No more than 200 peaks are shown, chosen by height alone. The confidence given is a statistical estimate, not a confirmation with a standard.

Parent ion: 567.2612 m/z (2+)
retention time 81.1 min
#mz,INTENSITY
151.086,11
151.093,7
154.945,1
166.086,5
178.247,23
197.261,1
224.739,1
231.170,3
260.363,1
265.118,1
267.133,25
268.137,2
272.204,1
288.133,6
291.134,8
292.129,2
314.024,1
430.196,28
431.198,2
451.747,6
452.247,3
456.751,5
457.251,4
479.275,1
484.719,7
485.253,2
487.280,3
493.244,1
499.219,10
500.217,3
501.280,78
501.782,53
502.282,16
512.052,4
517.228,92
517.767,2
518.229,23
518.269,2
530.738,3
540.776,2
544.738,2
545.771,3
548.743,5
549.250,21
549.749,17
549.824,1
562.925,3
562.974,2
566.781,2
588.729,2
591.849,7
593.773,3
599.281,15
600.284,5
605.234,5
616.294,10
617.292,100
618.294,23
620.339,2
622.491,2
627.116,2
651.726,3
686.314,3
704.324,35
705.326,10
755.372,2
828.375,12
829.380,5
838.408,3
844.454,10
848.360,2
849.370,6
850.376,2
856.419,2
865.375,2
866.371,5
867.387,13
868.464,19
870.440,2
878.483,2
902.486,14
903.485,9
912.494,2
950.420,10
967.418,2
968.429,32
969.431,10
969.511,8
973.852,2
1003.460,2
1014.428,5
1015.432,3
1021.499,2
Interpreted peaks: y1 166.086 | internal-YT 265.118 | y2 267.133 | y2 M+1 268.137 | b2 288.133 | y3 430.196 | y3 M+1 431.198 | y4-H2O 499.219 | y4 517.228 | y4 M+1 518.229 | b5-H2O 599.281 | b5-H2O M+1 600.284 | y5 616.294 | b5 617.292 | b5 M+1 618.294 | b6-H2O 686.314 | b6 704.324 | b6 M+1 705.326 | y7-H2O 828.375 | y7-H2O M+1 829.380 | b7-H2O 849.370 | b7-H2O M+1 850.376 | b7 867.387 | b8-H2O 950.420 | b8 968.429 | b8 M+1 969.431
Sequence: TWTEVSYTF (confident)
Modifications: none
Precursor mass error: +0.1 ppm
Intensity explained: 53%
Bonds covered: 6 of 8
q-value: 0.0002
Protein: F-box only protein 6 (FBXO6, Q9NRD1)
Taxon: Homo sapiens

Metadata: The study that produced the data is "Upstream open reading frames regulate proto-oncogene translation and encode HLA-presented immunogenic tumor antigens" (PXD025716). This sample is of Homo sapiens origin. The sample: material: CD34-enriched hematopoietic progenitor cells from mobilized blood; clinical group: benign (no hematological malignancy); extract: HLA class I peptides (W6/32 immunoaffinity); method: nano-LC-MS/MS, Orbitrap Fusion Lumos, CID, positive. The spectra come from peptides that were not subjected to protease digestion. Peptide fragmentation: CID.